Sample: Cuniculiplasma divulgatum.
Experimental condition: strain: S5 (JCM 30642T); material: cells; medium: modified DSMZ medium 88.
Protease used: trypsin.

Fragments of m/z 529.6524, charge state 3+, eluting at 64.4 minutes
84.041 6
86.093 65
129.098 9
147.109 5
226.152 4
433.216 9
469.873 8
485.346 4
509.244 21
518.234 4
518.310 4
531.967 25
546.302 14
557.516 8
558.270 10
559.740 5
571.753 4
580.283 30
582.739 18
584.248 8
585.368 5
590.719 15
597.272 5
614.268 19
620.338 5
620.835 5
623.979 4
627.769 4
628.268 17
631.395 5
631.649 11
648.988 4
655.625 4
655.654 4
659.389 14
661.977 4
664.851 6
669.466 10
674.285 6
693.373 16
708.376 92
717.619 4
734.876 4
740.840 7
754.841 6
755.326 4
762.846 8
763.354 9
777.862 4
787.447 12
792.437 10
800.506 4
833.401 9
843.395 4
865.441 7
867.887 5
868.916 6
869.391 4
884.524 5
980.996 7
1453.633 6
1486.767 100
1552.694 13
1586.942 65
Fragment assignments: y4 485.346, y6 669.466, y7 800.506, b3 433.216, b4 546.302, b5 659.389, b6 787.447, a4 518.310, a5 631.395, prec 1586.942
Plausible peptides:
- RFEILQMAILKPK - 90%
Modifications: none; Chemical formula: C74H127N19O17S; Calculated monoisotopic mass: 1585.9378 Da; Protein match: FeS assembly ATPase SufC (CPM_0640, A0A1N5TSS3); Protein positions: 152-164; Organism: Cuniculiplasma divulgatum; Residues whose order the peaks leave open: R1-E3, A8-I9, L10-K13